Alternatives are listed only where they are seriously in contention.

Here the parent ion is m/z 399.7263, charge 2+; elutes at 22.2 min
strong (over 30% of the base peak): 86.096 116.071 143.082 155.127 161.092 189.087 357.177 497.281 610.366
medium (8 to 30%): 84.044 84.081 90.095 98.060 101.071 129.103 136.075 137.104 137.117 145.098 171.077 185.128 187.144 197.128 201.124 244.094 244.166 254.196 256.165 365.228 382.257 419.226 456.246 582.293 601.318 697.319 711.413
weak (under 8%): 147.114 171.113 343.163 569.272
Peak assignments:
mz,ion
155.127,y_1
254.196,y_2
382.257,y_3
497.281,y_4
610.366,y_5
711.413,y_6
189.087,b_2
137.117,y_1-H2O
365.228,y_3-NH3
171.077,b_2-H2O
161.092,a_2
244.094,int. DQ
343.163,int. DQV
357.177,int. LDQ
456.246,int. LDQV
84.044,immonium Q-NH3
86.096,immonium L/I
101.071,immonium Q
Ranked matches:
  STLDQVK[Label:13C(6)15N(2)]	confident
Mods: a heavy SILAC label on K7
Molecular formula: C27[13C]6H59N7[15N]2O13
Intensity explained: 60%
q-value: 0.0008
Organism: Homo sapiens
Neutral mass: 797.438 Da
Order not fixed by the main ion series: none

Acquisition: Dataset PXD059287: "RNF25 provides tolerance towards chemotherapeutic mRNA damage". Species of origin: Homo sapiens. Experimental condition: strain: HAP1; material: cells; dose: 5 µM; time: 4 hours; extract: diGly (ubiquitin remnant) peptide enrichment. The peptides come from proteins digested with trypsin. The instrument was Q Exactive Plus, and the fragmentation method was HCD.